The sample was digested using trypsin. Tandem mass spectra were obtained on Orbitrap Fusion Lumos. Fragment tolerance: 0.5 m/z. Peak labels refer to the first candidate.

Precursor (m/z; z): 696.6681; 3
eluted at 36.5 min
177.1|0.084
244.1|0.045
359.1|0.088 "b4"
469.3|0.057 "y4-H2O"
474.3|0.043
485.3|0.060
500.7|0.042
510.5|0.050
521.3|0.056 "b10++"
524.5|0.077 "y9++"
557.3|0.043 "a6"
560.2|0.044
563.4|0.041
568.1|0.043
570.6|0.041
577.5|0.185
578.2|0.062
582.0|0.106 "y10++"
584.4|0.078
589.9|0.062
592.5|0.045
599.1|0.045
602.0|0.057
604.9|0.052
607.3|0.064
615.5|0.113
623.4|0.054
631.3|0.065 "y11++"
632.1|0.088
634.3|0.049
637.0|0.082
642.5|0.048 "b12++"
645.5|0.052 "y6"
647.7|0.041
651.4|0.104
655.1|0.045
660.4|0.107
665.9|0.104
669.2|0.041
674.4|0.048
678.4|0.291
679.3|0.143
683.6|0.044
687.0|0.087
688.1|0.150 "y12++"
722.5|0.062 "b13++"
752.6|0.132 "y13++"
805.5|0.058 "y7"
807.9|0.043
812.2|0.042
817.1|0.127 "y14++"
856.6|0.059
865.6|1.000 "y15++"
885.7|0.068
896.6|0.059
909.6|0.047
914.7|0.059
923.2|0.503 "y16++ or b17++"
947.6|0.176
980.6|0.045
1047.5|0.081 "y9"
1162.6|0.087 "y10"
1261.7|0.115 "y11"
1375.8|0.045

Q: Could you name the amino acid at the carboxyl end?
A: It is lysine (K).

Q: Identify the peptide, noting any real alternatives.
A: SGVDPEEIVDELC[Carbamidomethyl]GTRSPK (confidence 99%)

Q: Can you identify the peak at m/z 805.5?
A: The ion at m/z 805.5 is y7, corresponding to the last 7 residues (CGTRSPK), charge 1+.